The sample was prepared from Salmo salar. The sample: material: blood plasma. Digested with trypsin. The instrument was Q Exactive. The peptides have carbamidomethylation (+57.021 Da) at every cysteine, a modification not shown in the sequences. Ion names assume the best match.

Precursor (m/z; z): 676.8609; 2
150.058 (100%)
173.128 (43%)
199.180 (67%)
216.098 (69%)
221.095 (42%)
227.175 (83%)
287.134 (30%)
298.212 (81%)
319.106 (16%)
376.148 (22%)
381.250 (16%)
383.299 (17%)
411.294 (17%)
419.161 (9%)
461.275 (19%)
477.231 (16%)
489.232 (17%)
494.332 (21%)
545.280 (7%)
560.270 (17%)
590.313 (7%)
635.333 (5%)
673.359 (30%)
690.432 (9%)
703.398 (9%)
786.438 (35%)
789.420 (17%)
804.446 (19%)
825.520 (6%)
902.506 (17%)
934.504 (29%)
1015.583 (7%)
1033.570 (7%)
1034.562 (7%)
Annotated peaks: 150.058 y1, 221.095 y2, 227.175 b2, 298.212 b3, 411.294 b4, 703.398 b6, 804.446 b7, 419.161 y4-NH3, 786.438 b7-H2O, 199.180 a2, 383.299 a4, 216.098 internal SQ, 287.134 internal SQA, 461.275 internal LALY, 477.231 internal ALYE
Best candidate: LLALYETISQAM - confident, 99%
PTMs: none
Formula: C61H101N13O19S
Share of listed intensity explained: 67%
Backbone bonds with an ion: 7 of 11
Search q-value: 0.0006
Cleavage: one end was not made by the enzyme
Stretches of unproven order: Y5-E6, I8-Q10